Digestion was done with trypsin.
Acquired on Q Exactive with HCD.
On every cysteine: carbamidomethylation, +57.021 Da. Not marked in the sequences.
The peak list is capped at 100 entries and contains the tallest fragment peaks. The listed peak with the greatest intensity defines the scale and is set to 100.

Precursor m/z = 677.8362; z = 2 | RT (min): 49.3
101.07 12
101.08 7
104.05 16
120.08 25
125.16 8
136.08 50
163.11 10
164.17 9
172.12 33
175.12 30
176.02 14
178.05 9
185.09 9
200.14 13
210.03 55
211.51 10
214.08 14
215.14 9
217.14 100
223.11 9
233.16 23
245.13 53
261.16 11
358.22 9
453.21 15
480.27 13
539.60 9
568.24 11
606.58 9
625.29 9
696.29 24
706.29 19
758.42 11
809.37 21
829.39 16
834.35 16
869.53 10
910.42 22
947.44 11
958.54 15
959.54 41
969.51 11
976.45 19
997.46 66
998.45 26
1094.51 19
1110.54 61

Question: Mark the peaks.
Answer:
175.12 y1 +R
453.21 y3 +YD
568.24 y4 +D
696.29 y5 +Q
809.37 y6 +L
910.42 y7 +T
997.46 y8 +S
1110.54 y9 +L
245.13 b2 +ML
358.22 b3 +L
217.14 a2
215.14 int TL
101.07 imm(Q)
104.05 imm(M)
136.08 imm(Y)

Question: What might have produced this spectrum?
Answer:
1) MLLSTLQDYDR	0.99

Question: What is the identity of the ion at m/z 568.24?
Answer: m/z 568.24 is y4: the last 4 residues (DYDR), charge 1+.

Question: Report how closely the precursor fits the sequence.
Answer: With a calculated m/z of 677.8372, the error comes to -1.5 ppm.